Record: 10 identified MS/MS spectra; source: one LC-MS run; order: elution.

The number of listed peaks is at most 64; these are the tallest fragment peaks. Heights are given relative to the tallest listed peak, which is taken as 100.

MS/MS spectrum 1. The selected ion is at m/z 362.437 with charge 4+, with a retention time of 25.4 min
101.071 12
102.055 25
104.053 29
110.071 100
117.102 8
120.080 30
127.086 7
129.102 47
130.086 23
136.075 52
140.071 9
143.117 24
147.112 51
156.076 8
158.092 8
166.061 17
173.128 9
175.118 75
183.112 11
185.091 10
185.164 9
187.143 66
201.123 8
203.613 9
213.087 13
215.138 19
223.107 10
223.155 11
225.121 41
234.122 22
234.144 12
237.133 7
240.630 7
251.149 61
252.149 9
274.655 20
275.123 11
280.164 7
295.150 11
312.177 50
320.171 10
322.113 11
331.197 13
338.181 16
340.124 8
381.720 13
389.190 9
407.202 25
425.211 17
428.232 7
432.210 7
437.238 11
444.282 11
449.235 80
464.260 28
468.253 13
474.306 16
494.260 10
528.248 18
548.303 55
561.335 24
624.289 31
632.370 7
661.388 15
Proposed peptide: LHSSMETLVHHR (99%)
Mods: none
Chemical formula: C61H99N21O18S
Bond coverage: 9 of 11
Precursor neutral mass: 1445.719 Da
Peak labels: Imm-H at 110.071, y3 at 449.235, y1 at 175.118, internal-TL-CO at 187.143, b2 at 251.149, y4 at 548.303, y2 at 312.177, y3²⁺ at 225.121, Imm-M at 104.053, b4-H2O at 407.202, Imm-E at 102.055, y4²⁺ at 274.655, internal-TL at 215.138, b4 at 425.211, b3 at 338.181, y5 at 661.388, y6²⁺ at 381.720, y5²⁺ at 331.197, y7-H2O²⁺ at 437.238, internal-HH at 275.123, y2-NH3 at 295.150, a2 at 223.155, b3-H2O at 320.171, y1-NH3 at 158.092, y3-NH3 at 432.210, internal-VH at 237.133

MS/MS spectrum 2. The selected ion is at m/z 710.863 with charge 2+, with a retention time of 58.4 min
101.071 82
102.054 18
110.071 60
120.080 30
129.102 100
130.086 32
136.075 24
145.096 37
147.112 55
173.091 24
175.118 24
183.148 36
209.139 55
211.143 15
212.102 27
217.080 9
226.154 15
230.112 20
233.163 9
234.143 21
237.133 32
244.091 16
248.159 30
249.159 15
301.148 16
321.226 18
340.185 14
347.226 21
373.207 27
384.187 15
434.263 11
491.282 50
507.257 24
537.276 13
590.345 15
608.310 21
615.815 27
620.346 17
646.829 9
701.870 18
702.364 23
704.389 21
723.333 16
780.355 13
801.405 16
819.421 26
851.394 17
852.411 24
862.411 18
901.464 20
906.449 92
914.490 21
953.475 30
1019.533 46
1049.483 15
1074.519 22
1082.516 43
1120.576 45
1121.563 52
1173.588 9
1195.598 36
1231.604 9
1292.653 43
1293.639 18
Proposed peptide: TAQTLSDNVGSLSK (90%)
Mods: none
Chemical formula: C58H101N17O24
Bond coverage: 12 of 13
Source protein: ZW10 (MEDL_68820, A0A8S3VM84)
Location: 55-68
Precursor neutral mass: 1419.711 Da
Peak labels: y1-H2O at 129.102, y9 at 906.449, Imm-Q at 101.071, y1 at 147.112, y5 at 491.282, y10 at 1019.533, y11 at 1120.576, a2 at 145.096, y1-NH3 at 130.086, y12-H2O²⁺ at 615.815, y8 at 819.421, b2 at 173.091, y3 at 347.226, y2 at 234.143, y7 at 704.389, y8-H2O at 801.405, b3 at 301.148, b4-H2O at 384.187, y6 at 590.345, y4 at 434.263, y12-NH3 at 1231.604
Probable second peptide in the scan: KPLETTMLC[Carbamidomethyl]VTK, 2+, precursor 710.88. Ions: b2 at 226.154, y2 at 248.159, y4 at 507.257, b8 at 914.490, y8 at 953.475, b9 at 1074.519, y9 at 1082.516, b10 at 1173.588, y10 at 1195.598, y11 at 1292.653

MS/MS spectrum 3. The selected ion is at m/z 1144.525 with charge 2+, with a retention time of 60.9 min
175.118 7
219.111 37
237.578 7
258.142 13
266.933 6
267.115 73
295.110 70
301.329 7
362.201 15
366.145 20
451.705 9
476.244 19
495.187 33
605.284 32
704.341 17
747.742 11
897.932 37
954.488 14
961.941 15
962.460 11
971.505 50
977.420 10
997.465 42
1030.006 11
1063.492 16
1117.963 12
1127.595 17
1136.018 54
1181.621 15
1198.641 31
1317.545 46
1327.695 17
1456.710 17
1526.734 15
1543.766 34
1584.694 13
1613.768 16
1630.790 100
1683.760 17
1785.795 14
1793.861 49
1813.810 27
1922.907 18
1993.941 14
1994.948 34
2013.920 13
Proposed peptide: YMAEYSSEEARPGIVENSQK (99%)
Mods: none
Chemical formula: C97H150N26O36S
Bond coverage: 14 of 19
Source protein: YWHAB_Q_Z (MEDL_42393, A0A8S3TGS3)
Location: 136-155
Precursor neutral mass: 2287.035 Da
Peak labels: y15 at 1630.790, a2 at 267.115, b2 at 295.110, p-NH3²⁺ at 1136.018, y9 at 971.505, y16 at 1793.861, b11 at 1317.545, y18²⁺ at 997.465, y14 at 1543.766, b4 at 495.187, y5 at 605.284, y11 at 1198.641, b3 at 366.145, y4 at 476.244, y17 at 1922.907, y13 at 1456.710, y12 at 1327.695, b15 at 1683.760, y6 at 704.341, y10 at 1127.595, y15-NH3 at 1613.768, y3 at 362.201, y14-NH3 at 1526.734, y17²⁺ at 961.941, y11-NH3 at 1181.621, y18 at 1993.941, y9-NH3 at 954.488, y2-NH3 at 258.142, b14 at 1584.694

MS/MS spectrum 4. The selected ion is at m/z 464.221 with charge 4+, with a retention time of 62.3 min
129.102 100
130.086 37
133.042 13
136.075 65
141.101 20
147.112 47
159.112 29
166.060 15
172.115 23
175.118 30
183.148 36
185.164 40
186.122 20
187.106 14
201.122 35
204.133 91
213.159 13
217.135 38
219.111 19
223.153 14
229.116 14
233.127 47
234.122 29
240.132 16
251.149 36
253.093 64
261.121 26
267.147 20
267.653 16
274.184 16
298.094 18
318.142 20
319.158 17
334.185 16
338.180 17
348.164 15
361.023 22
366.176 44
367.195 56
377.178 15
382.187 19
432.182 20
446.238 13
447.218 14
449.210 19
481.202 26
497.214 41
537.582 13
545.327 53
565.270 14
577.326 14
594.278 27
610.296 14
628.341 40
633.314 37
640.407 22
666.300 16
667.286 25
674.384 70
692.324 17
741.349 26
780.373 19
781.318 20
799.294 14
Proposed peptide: MIHDLDGTC[Carbamidomethyl]HPIPYGK (99%)
Mods: carbamidomethylation on C9
Chemical formula: C81H124N22O24S2
Bond coverage: 9 of 15
Source protein: KMO (MEDL_57438, A0A8S3UJH0)
Location: 85-100
Precursor neutral mass: 1852.855 Da
Peak labels: y1-H2O at 129.102, y2 at 204.133, y6 at 674.384, Imm-Y at 136.075, y3 at 367.195, y1 at 147.112, internal-IHD at 366.176, b4 at 497.214, a2 at 217.135, y1-NH3 at 130.086, internal-HDLD at 481.202, internal-PYG at 318.142, y2-H2O at 186.122, b3 at 382.187, y4-NH3 at 447.218, b5 at 610.296, y10²⁺ at 565.270, y2-NH3 at 187.106, y5 at 577.326, y4-H2O at 446.238, Imm-C(cam) at 133.042

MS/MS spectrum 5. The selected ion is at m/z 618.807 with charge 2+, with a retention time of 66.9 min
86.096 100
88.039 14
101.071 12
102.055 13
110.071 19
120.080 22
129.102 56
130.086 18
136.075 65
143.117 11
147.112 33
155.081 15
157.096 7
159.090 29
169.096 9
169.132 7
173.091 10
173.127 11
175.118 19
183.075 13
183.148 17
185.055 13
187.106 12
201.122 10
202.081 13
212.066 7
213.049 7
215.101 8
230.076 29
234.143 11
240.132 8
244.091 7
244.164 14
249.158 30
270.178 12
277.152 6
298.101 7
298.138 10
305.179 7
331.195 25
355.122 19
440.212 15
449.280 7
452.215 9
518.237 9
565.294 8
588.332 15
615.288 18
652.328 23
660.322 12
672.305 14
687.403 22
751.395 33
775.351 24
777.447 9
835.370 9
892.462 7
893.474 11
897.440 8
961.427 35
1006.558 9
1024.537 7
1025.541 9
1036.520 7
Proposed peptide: EADGIVSLM[Oxidation]ASK (99%)
Mods: oxidation on M9
Chemical formula: C51H89N13O20S
Bond coverage: 8 of 11
Precursor neutral mass: 1235.599 Da
Peak labels: Imm-L/I at 86.096, y1-H2O at 129.102, y7 at 751.395, y1 at 147.112, y6 at 652.328, y7-CH4SO at 687.403, b4-H2O at 355.122, y1-NH3 at 130.086, y6-CH4SO at 588.332, Imm-D at 88.039, a1 at 102.055, b2-H2O at 183.075, internal-GIV at 270.178, y2 at 234.143, a2 at 173.091, y4 at 452.215, y5 at 565.294, y3 at 305.179, y10 at 1036.520, b3-H2O at 298.101, internal-ADG at 244.091

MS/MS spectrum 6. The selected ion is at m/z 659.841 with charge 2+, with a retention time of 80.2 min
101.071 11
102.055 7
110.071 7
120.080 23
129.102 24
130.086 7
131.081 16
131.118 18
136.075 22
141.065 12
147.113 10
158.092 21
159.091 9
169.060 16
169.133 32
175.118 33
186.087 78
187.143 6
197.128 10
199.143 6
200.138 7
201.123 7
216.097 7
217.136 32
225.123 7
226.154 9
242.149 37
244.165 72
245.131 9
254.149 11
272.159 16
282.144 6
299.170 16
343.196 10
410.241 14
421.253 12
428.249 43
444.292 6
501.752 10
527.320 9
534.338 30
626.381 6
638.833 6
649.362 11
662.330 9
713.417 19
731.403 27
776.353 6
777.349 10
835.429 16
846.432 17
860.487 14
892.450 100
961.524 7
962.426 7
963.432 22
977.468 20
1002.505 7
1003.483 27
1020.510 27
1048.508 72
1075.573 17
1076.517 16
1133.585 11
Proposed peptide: ANLQGGEDLFVR (99%)
Mods: none
Chemical formula: C57H91N17O19
Bond coverage: 8 of 11
Precursor neutral mass: 1317.667 Da
Peak labels: y8 at 892.450, b2 at 186.087, y1 at 175.118, y4 at 534.338, y9-NH3 at 1003.483, y9 at 1020.510, Imm-F at 120.080, a2 at 158.092, y7 at 835.429, b2-NH3 at 169.060, b3 at 299.170, y3 at 421.253, y5 at 649.362, Imm-Q at 101.071, y10 at 1133.585, y9-H2O²⁺ at 501.752, y9-H2O at 1002.505, Imm-E at 102.055, b3-NH3 at 282.144
Probable second peptide in the scan: IMNTFSVVPSPK, 2+, precursor 660.36. Ions: y1 at 147.113, y2 at 244.165, b2 at 245.131, y4 at 428.249, y5 at 527.320, y6 at 626.381, y7 at 713.417, y8 at 860.487, y10 at 1075.573

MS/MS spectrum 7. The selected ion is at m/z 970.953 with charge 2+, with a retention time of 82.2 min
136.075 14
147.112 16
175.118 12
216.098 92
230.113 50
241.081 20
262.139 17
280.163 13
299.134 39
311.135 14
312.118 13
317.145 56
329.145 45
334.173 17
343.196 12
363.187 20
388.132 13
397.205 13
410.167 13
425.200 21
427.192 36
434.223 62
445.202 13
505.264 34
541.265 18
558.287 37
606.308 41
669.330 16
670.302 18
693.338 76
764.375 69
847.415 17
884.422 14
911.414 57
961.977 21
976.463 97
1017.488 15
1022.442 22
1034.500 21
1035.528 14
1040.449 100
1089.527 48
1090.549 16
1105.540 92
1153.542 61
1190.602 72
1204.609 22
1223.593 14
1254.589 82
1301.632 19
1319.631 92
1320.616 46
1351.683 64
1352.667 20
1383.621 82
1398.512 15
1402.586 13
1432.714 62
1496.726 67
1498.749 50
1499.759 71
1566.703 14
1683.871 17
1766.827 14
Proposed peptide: TNTQLETLEM[Oxidation]ASTAATDK (90%)
Mods: oxidation on M10
Chemical formula: C78H133N21O34S
Bond coverage: 16 of 17
Source protein: TMOD (MEDL_14474, A0A8S3QS36)
Location: 190-207
Precursor neutral mass: 1939.891 Da
Peak labels: y10 at 1040.449, y10-CH4SO at 976.463, b2 at 216.098, y13-CH4SO at 1319.631, y12 at 1254.589, y13 at 1383.621, y7 at 693.338, y8 at 764.375, y14 at 1496.726, y4 at 434.223, y14-CH4SO at 1432.714, y11 at 1153.542, y9 at 911.414, b3 at 317.145, internal-TQ at 230.113, y6 at 606.308, b3-H2O at 299.134, b5 at 558.287, b4-H2O at 427.192, y5 at 505.264, y10-H2O at 1022.442, y3 at 363.187, b6-NH3 at 670.302, b5-NH3 at 541.265, y2 at 262.139, y9-CH4SO at 847.415, y1 at 147.112, b8-NH3 at 884.422, b4 at 445.202, internal-TQL at 343.196

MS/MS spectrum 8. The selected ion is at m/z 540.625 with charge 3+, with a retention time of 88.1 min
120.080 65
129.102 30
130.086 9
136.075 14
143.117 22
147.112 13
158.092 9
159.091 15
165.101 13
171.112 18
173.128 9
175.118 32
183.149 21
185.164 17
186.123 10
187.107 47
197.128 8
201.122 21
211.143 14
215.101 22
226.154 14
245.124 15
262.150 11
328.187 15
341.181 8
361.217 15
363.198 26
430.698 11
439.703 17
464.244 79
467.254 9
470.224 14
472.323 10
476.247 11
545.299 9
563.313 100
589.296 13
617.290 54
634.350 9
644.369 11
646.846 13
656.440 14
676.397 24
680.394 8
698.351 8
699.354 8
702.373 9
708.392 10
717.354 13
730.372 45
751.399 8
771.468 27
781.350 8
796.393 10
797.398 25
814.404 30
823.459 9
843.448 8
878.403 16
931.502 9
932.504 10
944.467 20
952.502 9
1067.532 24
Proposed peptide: DVLPKDEFIVTTSR (99%)
Mods: none
Chemical formula: C72H118N18O24
Bond coverage: 11 of 13
Source protein: 3'(2'),5'-bisphosphate nucleotidase 1 (MEDL_40143, A0A8S3TD23)
Location: 183-196
Precursor neutral mass: 1618.853 Da
Peak labels: y5 at 563.313, y4 at 464.244, Imm-F at 120.080, internal-PKDEF at 617.290, a2 at 187.107, internal-PKDEFI at 730.372, y1 at 175.118, y3 at 363.198, b7 at 797.398, y9 at 1067.532, y6 at 676.397, b2 at 215.101, internal-VT at 201.122, internal-LP-CO at 183.149, b8 at 944.467, b3 at 328.187, y2-NH3 at 245.124, internal-PKDE at 470.224, internal-PK at 226.154, internal-LP at 211.143, y11²⁺ at 646.846, y2 at 262.150, y7 at 823.459, y1-NH3 at 158.092, y8 at 952.502, internal-VT-CO at 173.128, y5-H2O at 545.299, internal-PKD at 341.181

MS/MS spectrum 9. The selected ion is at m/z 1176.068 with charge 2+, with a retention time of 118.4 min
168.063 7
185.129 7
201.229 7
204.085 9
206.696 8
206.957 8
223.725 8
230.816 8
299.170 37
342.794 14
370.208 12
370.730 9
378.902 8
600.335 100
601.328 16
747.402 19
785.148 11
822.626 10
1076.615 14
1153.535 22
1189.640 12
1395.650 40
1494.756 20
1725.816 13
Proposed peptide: NALAQETEVELYNEFPDQIK (90%)
Mods: none
Chemical formula: C104H159N25O37
Bond coverage: 6 of 19
Source protein: RAB7A (MEDL_13479, A0A8S3QPF3)
Location: 149-168
Precursor neutral mass: 2350.121 Da
Peak labels: y5 at 600.335, b3 at 299.170, y9 at 1153.535, y12 at 1494.756, y6 at 747.402, b4 at 370.208, internal-AL at 185.129

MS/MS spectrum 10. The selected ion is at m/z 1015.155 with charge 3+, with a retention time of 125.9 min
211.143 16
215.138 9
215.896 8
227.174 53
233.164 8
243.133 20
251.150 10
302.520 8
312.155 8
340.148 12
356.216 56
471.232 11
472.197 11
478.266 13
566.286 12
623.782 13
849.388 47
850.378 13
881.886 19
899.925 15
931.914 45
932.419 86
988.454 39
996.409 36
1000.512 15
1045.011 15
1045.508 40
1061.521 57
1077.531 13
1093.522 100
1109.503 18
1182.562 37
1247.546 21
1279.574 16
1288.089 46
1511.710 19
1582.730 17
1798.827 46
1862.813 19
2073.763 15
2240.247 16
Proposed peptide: ILELDNC[Carbamidomethyl]PLITDASLEHLM[Oxidation]GC[Carbamidomethyl]QSLER (90%)
Mods: carbamidomethylation on C7, oxidation on M19 and carbamidomethylation on C21
Chemical formula: C127H211N35O45S3
Bond coverage: 11 of 25
Source protein: FBXL2_20 (MEDL_15824, A0A8S3R368)
Location: 341-366
Precursor neutral mass: 3042.443 Da
Peak labels: y19²⁺ at 1093.522, y8-CH4SO at 932.419, y19-CH4SO²⁺ at 1061.521, b3 at 356.216, b2 at 227.174, y7 at 849.388, y16-CH4SO at 1798.827, y22²⁺ at 1288.089, y16²⁺ at 931.914, y9-CH4SO at 1045.508, y17²⁺ at 988.454, y10-CH4SO at 1182.562, y8 at 996.409, internal-LE at 243.133, y16 at 1862.813, y13-CH4SO at 1511.710, y9 at 1109.503, internal-PL at 211.143, y22-NH3²⁺ at 1279.574, y18²⁺ at 1045.011, y10²⁺ at 623.782, internal-ELDN at 472.197, internal-HL at 251.150, internal-IT at 215.138

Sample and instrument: Biological source: Mytilus edulis. Experimental condition: material: digestive gland mitochondria; extract: phosphoprotein enrichment; treatment: normoxic control. The peptides come from proteins digested with trypsin. The spectra were recorded on Q Exactive.